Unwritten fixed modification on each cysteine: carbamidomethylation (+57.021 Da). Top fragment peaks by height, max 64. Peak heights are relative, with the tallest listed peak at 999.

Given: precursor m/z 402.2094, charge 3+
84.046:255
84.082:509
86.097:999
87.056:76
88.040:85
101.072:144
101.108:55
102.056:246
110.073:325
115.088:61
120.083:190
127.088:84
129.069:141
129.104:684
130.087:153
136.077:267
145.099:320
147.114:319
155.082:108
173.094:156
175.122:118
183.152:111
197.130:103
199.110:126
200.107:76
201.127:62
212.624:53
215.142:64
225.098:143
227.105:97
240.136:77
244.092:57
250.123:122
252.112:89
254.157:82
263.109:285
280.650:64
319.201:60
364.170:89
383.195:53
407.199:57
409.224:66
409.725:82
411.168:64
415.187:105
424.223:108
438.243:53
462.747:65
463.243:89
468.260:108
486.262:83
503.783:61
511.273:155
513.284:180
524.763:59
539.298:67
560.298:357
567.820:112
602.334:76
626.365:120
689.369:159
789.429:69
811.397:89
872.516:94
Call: TAENYLGHTAK
Confidence: 99%
Elemental formula: C52H81N15O18
Calculated mass: 1203.5884 Da
Precursor mass error: +14.9 ppm
Bonds covered: 6 of 10
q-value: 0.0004
Protein: Stress-70 protein, mitochondrial (HSPA9, P38646)
Organism: Homo sapiens
Observed mass: 1203.606 Da
Annotation:
* 86.10 = immonium L/I
* 129.10 = y1-H2O
* 84.08 = immonium K-NH3
* 110.07 = immonium H
* 145.10 = a2
* 147.11 = y1
* 136.08 = immonium Y
* 84.05 = immonium E-H2O
* 102.06 = immonium E
* 513.28 = y5
* 173.09 = b2
* 130.09 = y1-NH3
* 626.37 = y6
* 155.08 = b2-H2O
* 87.06 = immonium N
* 789.43 = y7
* 409.22 = int(LGHT)
* 201.13 = y2-NH3
* 319.20 = y3
* 101.11 = immonium K

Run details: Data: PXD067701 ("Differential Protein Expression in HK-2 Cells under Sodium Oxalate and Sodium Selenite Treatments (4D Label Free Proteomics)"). Sample: Homo sapiens. Recorded for this sample: strain: HK-2; material: cells. Protease for the digest: trypsin. Acquired on Q Exactive with HCD.